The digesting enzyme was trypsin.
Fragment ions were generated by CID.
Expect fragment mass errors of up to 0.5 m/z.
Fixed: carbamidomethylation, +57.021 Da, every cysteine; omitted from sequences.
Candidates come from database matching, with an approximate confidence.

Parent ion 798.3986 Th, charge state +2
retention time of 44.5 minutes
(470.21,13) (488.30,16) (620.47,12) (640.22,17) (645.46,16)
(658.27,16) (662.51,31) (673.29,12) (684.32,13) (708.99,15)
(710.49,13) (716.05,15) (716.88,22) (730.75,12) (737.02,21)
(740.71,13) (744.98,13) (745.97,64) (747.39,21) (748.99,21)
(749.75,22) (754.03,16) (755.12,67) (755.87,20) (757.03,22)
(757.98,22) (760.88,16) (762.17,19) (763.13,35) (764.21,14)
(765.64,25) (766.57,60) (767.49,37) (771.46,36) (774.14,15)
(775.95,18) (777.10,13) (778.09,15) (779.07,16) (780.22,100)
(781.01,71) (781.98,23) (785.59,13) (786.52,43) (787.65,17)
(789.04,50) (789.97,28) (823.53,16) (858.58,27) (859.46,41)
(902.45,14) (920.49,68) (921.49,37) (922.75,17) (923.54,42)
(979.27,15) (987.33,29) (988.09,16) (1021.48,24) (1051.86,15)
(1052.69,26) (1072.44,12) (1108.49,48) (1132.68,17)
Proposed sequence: ESSALSTPSTFAQAAK, fairly high, 90%
Precursor mass error: -0.8 ppm | Bond coverage: 4 of 15 | Order taken from the database: E1-L5, S9-K16
Identified fragments: y9 at 920.49, precursor-H2O++ at 789.04, y11 at 1108.49, y9 13C at 921.49, y10 at 1021.48, y8 at 823.53, b7-H2O at 658.27, y5 or b5 at 488.30, y9-H2O at 902.45, b5-H2O or y5-H2O at 470.21